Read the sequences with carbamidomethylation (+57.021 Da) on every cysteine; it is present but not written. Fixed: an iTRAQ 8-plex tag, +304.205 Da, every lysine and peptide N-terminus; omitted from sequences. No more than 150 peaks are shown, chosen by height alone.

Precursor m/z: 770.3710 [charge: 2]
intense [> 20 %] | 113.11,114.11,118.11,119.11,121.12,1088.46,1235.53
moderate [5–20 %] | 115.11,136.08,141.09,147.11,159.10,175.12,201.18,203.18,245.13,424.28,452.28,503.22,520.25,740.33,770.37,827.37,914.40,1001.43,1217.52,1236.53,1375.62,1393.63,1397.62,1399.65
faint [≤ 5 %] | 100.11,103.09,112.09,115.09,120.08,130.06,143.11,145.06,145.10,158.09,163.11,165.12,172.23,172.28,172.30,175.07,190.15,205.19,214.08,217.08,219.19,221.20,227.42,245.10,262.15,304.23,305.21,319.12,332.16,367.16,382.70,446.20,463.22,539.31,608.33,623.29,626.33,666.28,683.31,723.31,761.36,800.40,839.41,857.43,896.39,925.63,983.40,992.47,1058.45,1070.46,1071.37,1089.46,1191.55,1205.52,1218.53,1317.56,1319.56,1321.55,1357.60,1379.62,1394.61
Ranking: {"FSSSSGYGGGSSR": "99%"}
PTMs: only the fixed ones | Elemental formula: C57[13C]7H98N19[15N]O24 | Calculated mass: 1538.7268 Da | Explained intensity: 67% | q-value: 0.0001 | Protein: Keratin, type I cytoskeletal 9 (KRT9, P35527) | Residues: 47-59 | Organism: Homo sapiens
Explained peaks: 112.09 imm. R-NH3, 113.11 tag reporter, 114.11 tag reporter, 115.11 tag reporter, 118.11 tag reporter, 119.11 tag reporter, 121.12 tag reporter, 136.08 imm. Y, 145.06 int(SG), 158.09 y1-NH3, 175.07 int(SS), 175.12 y1, 245.13 y2-NH3, 262.15 y2, 305.21 whole tag, 319.12 int(SSSG), 332.16 y3-NH3, 424.28 a1, 446.20 y5-NH3, 452.28 b1, 463.22 y5, 503.22 y6-NH3, 520.25 y6, 539.31 b2, 608.33 b3-H2O, 666.28 y7-NH3, 683.31 y7, 723.31 y8-NH3, 740.33 y8, 761.36 prec-H2O++, 770.37 prec++, 800.40 b5, 827.37 y9, 839.41 b6-H2O, 857.43 b6, 896.39 y10-H2O, 914.40 y10, 983.40 y11-H2O, 1001.43 y11, 1070.46 y12-H2O, 1088.46 y12, 1089.46 y12 M+1, 1191.55 b10

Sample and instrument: Source organism: Capra hircus. The sample: strain: Anhui white goat; material: ovary; itraq mix: prepubertal and pubertal ovaries. Cleaved with trypsin. Mass spectrometer used: Q Exactive HF.